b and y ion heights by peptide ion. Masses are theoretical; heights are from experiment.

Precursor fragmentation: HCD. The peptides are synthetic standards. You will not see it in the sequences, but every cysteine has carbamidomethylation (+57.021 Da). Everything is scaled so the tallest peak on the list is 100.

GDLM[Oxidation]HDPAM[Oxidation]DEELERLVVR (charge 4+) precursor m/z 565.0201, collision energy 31
173.056	8	b2
175.119	15	y1
274.187	2	y2
286.140	5	b3
321.724	6	y5^2
343.134	5	b6^2
373.256	2	y3
386.245	4	y6^2
391.661	7	b7^2
427.179	16	b8^2
433.175	1	b4
442.787	14	y7^2
468.910	6	y11^3
486.340	2	y4
500.697	4	b9^2
507.309	29	y8^2
524.940	15	y13^3
570.234	1	b5
571.830	45	y9^2
608.969	12	y15^3
629.344	100	y10^2
657.980	10	y16^3
685.261	29	b6
687.253	4	b12^2
695.675	6	y17^3
702.861	85	y11^2
738.380	12	y12^2
782.314	2	b7
786.906	20	y13^2
844.420	7	y14^2
853.351	17	b8
912.949	1	y15^2

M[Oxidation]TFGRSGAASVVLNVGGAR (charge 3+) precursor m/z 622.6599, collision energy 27
175.119	5	y1
249.090	11	b2
303.178	7	y3
343.701	5	y7^2
360.199	52	y4
393.235	6	y8^2
396.159	2	b3
412.690	8	b8^2
442.769	2	y9^2
448.208	17	b9^2
459.267	23	y5
491.724	41	b10^2
541.258	16	b11^2
573.310	93	y6
590.793	29	b12^2
647.335	8	b13^2
686.394	100	y7
704.356	5	b14^2
735.910	6	y16^2
753.335	2	b7
753.890	10	b15^2
782.401	2	b16^2
785.463	77	y8
809.445	19	y17^2
824.372	7	b8
884.531	9	y9
895.409	14	b9
971.563	9	y10
982.441	27	b10
1042.600	3	y11
1081.510	41	b11
1180.578	19	b12

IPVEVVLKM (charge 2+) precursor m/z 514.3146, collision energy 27
150.058	6	y1
211.144	7	b2
278.153	7	y2
310.213	2	b3
391.237	3	y3
409.246	1	y7^2
439.255	2	b4
439.789	2	b8^2
457.773	100	y8^2
490.306	3	y4
538.324	4	b5
589.374	4	y5
637.392	17	b6
718.417	12	y6
750.476	8	b7
817.485	15	y7
878.571	2	b8
914.538	19	y8

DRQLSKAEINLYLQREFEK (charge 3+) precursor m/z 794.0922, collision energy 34
147.113	79	y1
272.135	21	b2
276.155	21	y2
400.225	14	b7^2
423.224	14	y3
464.746	55	b8^2
513.278	50	b4
521.288	31	b9^2
556.790	10	y8^2
578.309	40	b10^2
600.310	45	b5
634.852	14	b11^2
708.367	26	y5
728.405	31	b6
799.442	19	b7
836.426	45	y6
928.485	55	b8
949.510	74	y7
979.526	21	b16^2
1041.569	12	b9
1112.573	100	y8
1117.582	26	b18^2
1155.612	12	b10
1225.658	36	y9
1339.700	31	y10

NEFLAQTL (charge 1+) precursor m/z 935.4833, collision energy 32
132.102	5	y1
244.093	51	b2
361.208	3	y3
391.161	100	b3
432.245	2	y4
504.245	19	b4
575.282	10	b5
804.389	2	b7

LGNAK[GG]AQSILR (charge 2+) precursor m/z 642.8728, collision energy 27
171.113	6	b2
175.119	17	y1
285.156	21	b3
288.203	14	y2
356.193	13	b4
401.287	10	y3
465.280	9	y7^2
488.319	25	y4
500.799	29	y8^2
557.820	31	y9^2
586.331	48	y10^2
598.331	28	b5
616.378	46	y5
669.368	11	b6
687.415	100	y6
797.426	12	b7
884.458	6	b8
929.553	52	y7
997.543	8	b9
1000.590	27	y8
1110.627	5	b10
1171.654	6	y10

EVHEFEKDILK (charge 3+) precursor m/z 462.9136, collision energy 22
147.113	33	y1
229.118	14	b2
260.197	4	y2
308.705	7	y5^2
366.177	5	b3
373.226	1	y6^2
373.281	13	y3
446.761	13	y7^2
450.217	3	b7^2
488.308	13	y4
495.220	3	b4
507.730	9	b8^2
511.282	24	y8^2
564.272	9	b9^2
579.811	100	y9^2
616.403	4	y5
620.814	14	b10^2
629.346	5	y10^2
642.288	1	b5
771.331	4	b6
892.514	1	y7
1127.537	1	b9

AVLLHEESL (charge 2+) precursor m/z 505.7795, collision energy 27
110.071	3	imm(H)
132.102	29	y1
171.113	53	b2
219.134	30	y2
284.197	10	b3
396.716	2	b7^2
397.281	1	b4
420.727	8	y7^2
440.232	2	b8^2
477.219	1	y4
534.340	5	b5
614.278	30	y5
663.382	9	b6
727.362	24	y6
792.425	29	b7
840.446	100	y7
879.457	30	b8
939.515	6	y8

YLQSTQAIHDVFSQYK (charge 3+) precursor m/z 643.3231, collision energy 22
277.155	34	b2
405.213	12	b3
492.245	1	b4
512.248	3	y8^2
604.309	4	y10^2
668.338	5	y11^2
672.335	3	y5
718.862	11	y12^2
762.378	58	y13^2
826.407	100	y14^2
882.949	8	y15^2
886.430	1	y7
1023.489	1	y8

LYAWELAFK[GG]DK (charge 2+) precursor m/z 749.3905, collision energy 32
147.113	6	y1
262.140	9	y2
277.155	100	b2
348.192	54	b3
504.278	42	y3
534.271	7	b4
575.798	10	y8^2
651.346	51	y4
663.314	14	b5
722.383	75	y5
835.467	81	y6
964.510	92	y7
1150.589	76	y8
1221.626	89	y9
1384.690	5	y10

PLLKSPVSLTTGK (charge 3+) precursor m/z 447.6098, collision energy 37
147.113	30	y1
204.134	78	y2
211.144	82	b2
270.181	11	b5^2
305.182	88	y3
318.708	31	b6^2
324.228	28	b3
368.242	3	b7^2
401.737	8	y8^2
406.230	88	y4
452.323	13	b4
509.301	3	y10^2
519.314	25	y5
539.355	29	b5
606.346	100	y6
636.408	3	b6
705.414	18	y7
735.476	3	b7
802.467	28	y8
822.508	3	b8
889.499	25	y9
1017.594	4	y10